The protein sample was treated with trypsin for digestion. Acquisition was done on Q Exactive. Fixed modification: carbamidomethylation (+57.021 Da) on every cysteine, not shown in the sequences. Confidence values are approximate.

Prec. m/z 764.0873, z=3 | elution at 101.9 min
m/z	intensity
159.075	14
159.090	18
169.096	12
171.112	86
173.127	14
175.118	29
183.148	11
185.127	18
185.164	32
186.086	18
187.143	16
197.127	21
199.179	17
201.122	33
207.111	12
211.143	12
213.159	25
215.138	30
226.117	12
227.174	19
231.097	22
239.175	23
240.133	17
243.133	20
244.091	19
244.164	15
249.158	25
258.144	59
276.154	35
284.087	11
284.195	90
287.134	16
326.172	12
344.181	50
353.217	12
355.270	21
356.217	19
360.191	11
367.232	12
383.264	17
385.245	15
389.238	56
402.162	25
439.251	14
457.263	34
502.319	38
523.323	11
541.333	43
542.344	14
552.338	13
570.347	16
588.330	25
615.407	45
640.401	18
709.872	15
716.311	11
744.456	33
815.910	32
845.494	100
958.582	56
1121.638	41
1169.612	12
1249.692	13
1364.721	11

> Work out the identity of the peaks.
159.075 -> internal TG, 171.112 -> b2, 173.127 -> internal VT-28, 185.127 -> internal AL, 185.164 -> internal LV-28, 186.086 -> internal GQ, 187.143 -> internal LT-28, 197.127 -> internal LT-18, 199.179 -> internal LL-28, 201.122 -> internal VT, 213.159 -> internal LV, 215.138 -> internal LT, 227.174 -> internal LL, 231.097 -> internal TE, 243.133 -> internal EL, 244.091 -> internal QD, 258.144 -> y2-18, 276.154 -> y2, 284.195 -> b3, 287.134 -> internal TGQ, 326.172 -> internal LTE-18, 344.181 -> internal LTE, 355.270 -> a4, 356.217 -> internal ELL, 383.264 -> b4, 385.245 -> internal ALVT, 389.238 -> y3, 402.162 -> internal TGQD, 457.263 -> internal LTEL, 502.319 -> y4, 523.323 -> b6-18, 541.333 -> b6, 588.330 -> y10-17^2, 615.407 -> y5, 640.401 -> b7, 845.494 -> y7, 958.582 -> y8, 1121.638 -> y9, 1169.612 -> b13, 1249.692 -> y11, 1364.721 -> y12

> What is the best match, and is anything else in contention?
VALVTGVTGQDGAYLTELLLEK (almost certain)